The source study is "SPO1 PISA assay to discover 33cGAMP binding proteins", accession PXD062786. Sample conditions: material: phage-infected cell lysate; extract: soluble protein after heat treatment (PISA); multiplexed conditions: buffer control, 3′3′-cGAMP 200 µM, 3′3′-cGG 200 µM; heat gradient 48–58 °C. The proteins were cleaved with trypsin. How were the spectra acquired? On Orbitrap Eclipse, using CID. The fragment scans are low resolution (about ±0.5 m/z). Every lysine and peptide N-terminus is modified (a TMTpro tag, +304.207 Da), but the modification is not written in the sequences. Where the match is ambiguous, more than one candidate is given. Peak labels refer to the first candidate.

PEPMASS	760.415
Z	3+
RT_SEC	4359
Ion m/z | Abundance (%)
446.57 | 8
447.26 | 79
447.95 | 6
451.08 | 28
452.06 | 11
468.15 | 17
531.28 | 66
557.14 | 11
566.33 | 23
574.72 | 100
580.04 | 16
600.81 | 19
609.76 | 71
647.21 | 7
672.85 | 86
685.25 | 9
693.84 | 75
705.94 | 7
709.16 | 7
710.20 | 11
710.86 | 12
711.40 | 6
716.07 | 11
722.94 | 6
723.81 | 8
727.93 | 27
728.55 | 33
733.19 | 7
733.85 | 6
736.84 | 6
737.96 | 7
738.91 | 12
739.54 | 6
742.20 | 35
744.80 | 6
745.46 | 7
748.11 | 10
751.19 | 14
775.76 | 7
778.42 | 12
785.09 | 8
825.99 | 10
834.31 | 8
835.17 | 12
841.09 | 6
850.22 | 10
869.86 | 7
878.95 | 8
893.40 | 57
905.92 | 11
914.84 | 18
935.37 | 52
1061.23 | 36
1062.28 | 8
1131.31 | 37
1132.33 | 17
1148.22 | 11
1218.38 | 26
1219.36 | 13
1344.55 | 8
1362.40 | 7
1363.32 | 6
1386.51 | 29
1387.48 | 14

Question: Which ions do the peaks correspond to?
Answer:
* 447.26 = y5++
* 451.08 = y1
* 452.06 = y1 iso1
* 468.15 = b6++
* 531.28 = y7++
* 557.14 = b8-H2O++
* 566.33 = b8++
* 574.72 = y8++
* 580.04 = y2
* 600.81 = b9-H2O++
* 609.76 = b9++
* 672.85 = y10++
* 693.84 = b11++
* 709.16 = y3
* 733.19 = b12-H2O++
* 742.20 = b12++
* 834.31 = b5
* 850.22 = b14++
* 893.40 = y5
* 905.92 = b15-H2O++
* 914.84 = b15++
* 935.37 = b6
* 1061.23 = y7
* 1062.28 = y7 iso1
* 1131.31 = b8
* 1132.33 = b8 iso1
* 1148.22 = y8
* 1218.38 = b9
* 1219.36 = b9 iso1
* 1344.55 = y10
* 1386.51 = b11
* 1387.48 = b11 iso1

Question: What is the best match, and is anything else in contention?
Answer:
* VQSTNTPVSPAPSEEK, 99%

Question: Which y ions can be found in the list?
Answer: y1, y2, y3, y5, y7, y8 and y10.

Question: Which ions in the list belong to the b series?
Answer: b5, b6, b8, b9, b11, b12, b14 and b15.